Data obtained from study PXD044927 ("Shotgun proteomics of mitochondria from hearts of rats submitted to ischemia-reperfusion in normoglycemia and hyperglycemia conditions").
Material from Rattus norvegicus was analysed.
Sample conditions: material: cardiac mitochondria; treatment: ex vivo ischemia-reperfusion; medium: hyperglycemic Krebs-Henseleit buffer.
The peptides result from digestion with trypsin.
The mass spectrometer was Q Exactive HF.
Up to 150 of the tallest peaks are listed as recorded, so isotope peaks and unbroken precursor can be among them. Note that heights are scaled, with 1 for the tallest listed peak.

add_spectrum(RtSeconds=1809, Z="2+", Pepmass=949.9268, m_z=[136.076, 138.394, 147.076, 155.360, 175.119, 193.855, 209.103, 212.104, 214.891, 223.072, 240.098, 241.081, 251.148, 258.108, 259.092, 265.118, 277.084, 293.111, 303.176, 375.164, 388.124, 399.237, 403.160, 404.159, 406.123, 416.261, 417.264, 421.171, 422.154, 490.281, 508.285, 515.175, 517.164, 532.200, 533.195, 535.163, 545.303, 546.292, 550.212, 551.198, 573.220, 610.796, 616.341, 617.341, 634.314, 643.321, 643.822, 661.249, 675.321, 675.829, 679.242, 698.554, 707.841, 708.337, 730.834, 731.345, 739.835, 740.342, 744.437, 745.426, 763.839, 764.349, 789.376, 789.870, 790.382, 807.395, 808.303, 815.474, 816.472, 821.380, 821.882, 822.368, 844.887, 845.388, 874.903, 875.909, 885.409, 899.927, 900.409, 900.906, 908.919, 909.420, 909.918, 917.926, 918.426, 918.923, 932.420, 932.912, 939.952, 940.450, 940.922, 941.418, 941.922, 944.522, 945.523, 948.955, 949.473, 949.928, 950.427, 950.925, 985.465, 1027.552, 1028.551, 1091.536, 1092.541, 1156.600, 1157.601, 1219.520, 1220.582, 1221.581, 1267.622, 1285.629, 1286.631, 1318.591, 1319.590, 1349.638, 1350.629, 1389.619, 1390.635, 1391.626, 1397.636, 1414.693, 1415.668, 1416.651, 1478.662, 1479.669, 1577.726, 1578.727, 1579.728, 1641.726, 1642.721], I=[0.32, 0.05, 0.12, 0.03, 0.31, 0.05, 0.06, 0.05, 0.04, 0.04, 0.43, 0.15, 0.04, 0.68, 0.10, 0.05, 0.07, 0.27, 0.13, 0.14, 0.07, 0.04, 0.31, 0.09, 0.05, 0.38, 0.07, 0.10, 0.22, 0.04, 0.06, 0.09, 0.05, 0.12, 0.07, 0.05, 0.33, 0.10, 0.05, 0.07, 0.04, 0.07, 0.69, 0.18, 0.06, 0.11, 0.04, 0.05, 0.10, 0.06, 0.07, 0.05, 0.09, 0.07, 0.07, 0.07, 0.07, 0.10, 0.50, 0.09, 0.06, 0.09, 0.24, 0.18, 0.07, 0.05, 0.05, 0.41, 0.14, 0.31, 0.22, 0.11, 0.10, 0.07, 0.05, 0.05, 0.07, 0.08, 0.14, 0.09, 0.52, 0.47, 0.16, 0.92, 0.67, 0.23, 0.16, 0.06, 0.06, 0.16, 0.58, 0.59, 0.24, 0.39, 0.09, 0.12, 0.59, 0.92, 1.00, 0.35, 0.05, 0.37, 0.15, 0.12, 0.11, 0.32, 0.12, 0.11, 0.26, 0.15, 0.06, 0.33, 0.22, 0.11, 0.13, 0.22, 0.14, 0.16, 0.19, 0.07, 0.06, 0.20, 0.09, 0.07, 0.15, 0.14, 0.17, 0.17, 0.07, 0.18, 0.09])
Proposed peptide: EQYEEEM(+15.99)EAKAELQR
Assignment confidence: near certain
PTMs: oxidation on M7; Precursor mass error: +1.4 ppm; Explained intensity: 71%; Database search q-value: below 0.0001
Fragment assignments:
Y immonium 136.076
y1+ 175.119
b2-H2O+ 240.098
b2-NH3+ 241.081
b2+ 258.108
EE internal 259.092
YE-CO internal 265.118
EM(+15.99) internal 277.084
YE internal 293.111
y2+ 303.176
y3-NH3+ 399.237
b3-H2O+ 403.160
b3-H2O+ iso1 404.159
y3+ 416.261
y3+ iso1 417.264
b3+ 421.171
YEE internal 422.154
b4-H2O+ 532.200
b4-NH3+ 533.195
y4+ 545.303
b4+ 550.212
YEEE internal 551.198
y10++ 610.796
y5+ 616.341
y5+ iso1 617.341
y11-CH4SO++ 643.321
y11-CH4SO++ iso1 643.822
b5-H2O+ 661.249
y11++ 675.321
y12-CH4SO++ 707.841
y12-CH4SO++ iso1 708.337
y12-H2O++ 730.834
y12++ 739.835
y12++ iso1 740.342
y6+ 744.437
y13-CH4SO++ 789.376
b6+ 808.303
y7+ 815.474
y7+ iso1 816.472
y13++ 821.380
y13++ iso1 821.882
y14++ 885.409
parent-CH4SO++ 917.926
parent-CH4SO++ iso1 918.426
parent-CH4SO++ iso2 918.923
parent-H2O++ 940.922
parent-H2O++ iso1 941.418
parent-H2O++ iso2 941.922
y8+ 944.522
y8+ iso1 945.523
parent++ 949.928
parent++ iso1 950.427
parent++ iso2 950.925
y9-CH4SO+ 1027.552
y9-CH4SO+ iso1 1028.551
y9+ 1091.536
y9+ iso1 1092.541
y10-CH4SO+ 1156.600
y10-CH4SO+ iso1 1157.601
y10+ 1220.582
y10+ iso1 1221.581
y11-CH4SO+ 1285.629
y11-CH4SO+ iso1 1286.631
y11+ 1349.638
y12+ 1478.662
y12+ iso1 1479.669
y13+ 1641.726
y13+ iso1 1642.721